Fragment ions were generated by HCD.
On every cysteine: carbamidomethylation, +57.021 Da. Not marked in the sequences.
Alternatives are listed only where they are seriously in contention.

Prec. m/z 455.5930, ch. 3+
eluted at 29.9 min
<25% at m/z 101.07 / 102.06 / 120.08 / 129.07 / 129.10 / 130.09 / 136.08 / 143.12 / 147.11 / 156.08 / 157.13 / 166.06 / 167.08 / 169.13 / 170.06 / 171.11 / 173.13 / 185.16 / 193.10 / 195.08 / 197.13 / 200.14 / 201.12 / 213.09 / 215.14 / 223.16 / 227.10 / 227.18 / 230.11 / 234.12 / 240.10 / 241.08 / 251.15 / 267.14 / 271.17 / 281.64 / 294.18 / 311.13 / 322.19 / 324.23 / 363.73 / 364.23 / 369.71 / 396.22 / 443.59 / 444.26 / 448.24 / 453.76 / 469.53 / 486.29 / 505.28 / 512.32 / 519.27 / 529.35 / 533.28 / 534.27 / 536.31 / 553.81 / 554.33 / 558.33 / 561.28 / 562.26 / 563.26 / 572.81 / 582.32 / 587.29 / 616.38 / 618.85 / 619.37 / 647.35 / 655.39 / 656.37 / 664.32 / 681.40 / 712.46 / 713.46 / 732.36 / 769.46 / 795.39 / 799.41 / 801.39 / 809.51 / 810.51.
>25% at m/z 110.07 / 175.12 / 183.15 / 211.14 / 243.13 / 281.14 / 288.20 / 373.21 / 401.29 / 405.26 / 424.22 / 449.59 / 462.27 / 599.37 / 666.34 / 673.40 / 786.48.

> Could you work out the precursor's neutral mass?
(m/z − 1.00728) × 3 = 1363.757 Da.

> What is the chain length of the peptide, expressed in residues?
The peptide is 12 residues long.

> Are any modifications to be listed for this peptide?
No, none.

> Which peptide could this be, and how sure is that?
QEALHLGSQLLR (99%)

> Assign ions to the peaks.
673.40 (y6); 110.07 (imm(H)); 175.12 (y1); 786.48 (y7); 281.14 (b5-H2O^2+); 401.29 (y3); 288.20 (y2); 424.22 (b4-H2O); 449.59 (precursor-H2O^3+); 462.27 (y8^2+); 101.07 (a1); 562.26 (b5-NH3); 561.28 (b5-H2O); 554.33 (y10^2+); 616.38 (y5); 512.32 (y4-NH3); 364.23 (internal LHL); 241.08 (b2-NH3); 102.06 (imm(E)); 322.19 (internal ALH); 453.76 (y8-NH3^2+); 769.46 (y7-NH3); 655.39 (y6-H2O); 311.13 (b3-H2O); 732.36 (b7-NH3); 240.10 (b2-H2O); 618.85 (y11^2+); 529.35 (y4); 656.37 (y6-NH3); 271.17 (y2-NH3); 230.11 (a2)

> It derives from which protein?
26S proteasome non-ATPase regulatory subunit 11 (PSMD11, O00231), residues 144 to 155.

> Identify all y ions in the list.
y1, y2, y3, y4, y5, y6, y7, y8, y10 and y11.